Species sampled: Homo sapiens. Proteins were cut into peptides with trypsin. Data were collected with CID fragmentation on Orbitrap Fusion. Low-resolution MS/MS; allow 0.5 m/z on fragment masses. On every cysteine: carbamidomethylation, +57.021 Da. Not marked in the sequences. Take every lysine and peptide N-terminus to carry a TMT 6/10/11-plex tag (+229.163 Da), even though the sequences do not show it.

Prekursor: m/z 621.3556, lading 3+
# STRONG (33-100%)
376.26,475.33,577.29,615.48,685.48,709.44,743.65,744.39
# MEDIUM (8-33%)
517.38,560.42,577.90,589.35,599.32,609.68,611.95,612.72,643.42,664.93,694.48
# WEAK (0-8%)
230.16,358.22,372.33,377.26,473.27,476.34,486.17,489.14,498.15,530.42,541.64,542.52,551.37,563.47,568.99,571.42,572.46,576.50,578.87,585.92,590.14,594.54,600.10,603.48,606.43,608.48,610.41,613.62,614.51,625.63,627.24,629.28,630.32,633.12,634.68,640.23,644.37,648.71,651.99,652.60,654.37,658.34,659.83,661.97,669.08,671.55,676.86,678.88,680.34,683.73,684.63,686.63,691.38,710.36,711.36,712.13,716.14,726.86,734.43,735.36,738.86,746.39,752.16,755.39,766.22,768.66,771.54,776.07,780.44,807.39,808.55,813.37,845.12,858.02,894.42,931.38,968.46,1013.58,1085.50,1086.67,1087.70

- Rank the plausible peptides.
  QVTGQPQNASFVK (prob. 99%)

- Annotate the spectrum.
  m/z 376.26: y1
m/z 475.33: y2
m/z 709.44: y4
m/z 780.44: y5
m/z 560.42: y8^2
m/z 968.46: b7
m/z 577.29: b9^2
m/z 694.48: b11^2
m/z 744.39: b12^2
m/z 611.95: b10-H2O^2
m/z 685.48: b11-H2O^2
m/z 377.26: y1 isotope
m/z 476.34: y2 isotope
m/z 710.36: y4 isotope